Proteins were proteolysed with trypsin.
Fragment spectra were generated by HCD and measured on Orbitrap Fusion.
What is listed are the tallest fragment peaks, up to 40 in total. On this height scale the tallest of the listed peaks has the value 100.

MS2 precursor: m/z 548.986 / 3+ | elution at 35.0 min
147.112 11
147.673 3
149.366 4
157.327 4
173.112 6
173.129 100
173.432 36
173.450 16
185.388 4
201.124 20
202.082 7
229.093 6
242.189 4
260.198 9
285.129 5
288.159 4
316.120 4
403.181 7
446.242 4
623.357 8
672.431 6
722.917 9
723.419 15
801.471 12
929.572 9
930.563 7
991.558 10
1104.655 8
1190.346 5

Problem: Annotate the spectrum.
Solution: 147.112 (y1 +K) | 260.198 (y2 +I) | 672.431 (y6) | 801.471 (y7 +E) | 929.572 (y8 +K) | 722.917 (y13^2+) | 201.124 (b2 +SL) | 288.159 (b3 +S) | 242.189 (y2-H2O) | 173.129 (a2) | 403.181 (int. SISD) | 723.419 (y13^2+ iso1)

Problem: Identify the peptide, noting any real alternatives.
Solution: SLSISDIKEAIEVIK
Certainty: 0.99

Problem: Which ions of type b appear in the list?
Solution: b2 and b3.